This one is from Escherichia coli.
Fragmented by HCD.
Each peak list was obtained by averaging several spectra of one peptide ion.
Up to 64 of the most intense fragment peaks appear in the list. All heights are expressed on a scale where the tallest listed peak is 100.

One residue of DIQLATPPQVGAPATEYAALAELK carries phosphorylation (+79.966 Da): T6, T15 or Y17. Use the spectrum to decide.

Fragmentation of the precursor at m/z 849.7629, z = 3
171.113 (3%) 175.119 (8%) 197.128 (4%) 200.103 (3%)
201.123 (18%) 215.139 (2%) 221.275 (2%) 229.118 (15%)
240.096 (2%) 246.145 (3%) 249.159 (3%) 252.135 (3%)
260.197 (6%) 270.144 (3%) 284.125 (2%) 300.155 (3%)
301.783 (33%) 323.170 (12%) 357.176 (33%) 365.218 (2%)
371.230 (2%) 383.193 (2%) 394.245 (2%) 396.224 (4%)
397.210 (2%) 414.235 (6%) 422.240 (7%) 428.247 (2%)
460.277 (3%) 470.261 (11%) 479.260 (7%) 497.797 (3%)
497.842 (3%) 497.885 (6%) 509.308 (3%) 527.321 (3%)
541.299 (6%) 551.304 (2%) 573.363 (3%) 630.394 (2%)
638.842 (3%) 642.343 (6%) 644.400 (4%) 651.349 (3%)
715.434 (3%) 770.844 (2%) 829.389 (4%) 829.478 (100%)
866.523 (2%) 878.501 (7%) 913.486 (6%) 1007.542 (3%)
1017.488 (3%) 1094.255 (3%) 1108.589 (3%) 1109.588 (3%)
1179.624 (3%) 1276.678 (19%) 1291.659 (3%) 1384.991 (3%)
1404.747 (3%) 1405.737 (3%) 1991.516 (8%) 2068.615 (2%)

The site that agrees with y18(2+) at 913.486, y11 at 1179.624 and y12 at 1276.678 is T6 and not T15. Judged by y8 at 878.501, y18(2+) at 913.486 and y12 at 1276.678, the fit is to T6 and not to Y17. The site of modification is T6; the peptide is DIQLAT(ph)PPQVGAPATEYAALAELK.

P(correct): 0.99
Fragment matches: a2 = 201.123; b2 = 229.118; PAT-H2O internal = 252.135; y2 = 260.197; PAT internal = 270.144; PPQ internal = 323.170; b3 = 357.176; y3-H2O = 371.230; PPQV internal = 422.240; y4 = 460.277; b4 = 470.261; PPQVG internal = 479.260; b5 = 541.299; y5 = 573.363; y12(2+) = 638.842; y6 = 644.400; y7 = 715.434; y8 = 878.501; y18(2+) = 913.486; y9 = 1007.542; y10 = 1108.589; y10+i = 1109.588; y11 = 1179.624; y12 = 1276.678; y14 = 1404.747; y14+i = 1405.737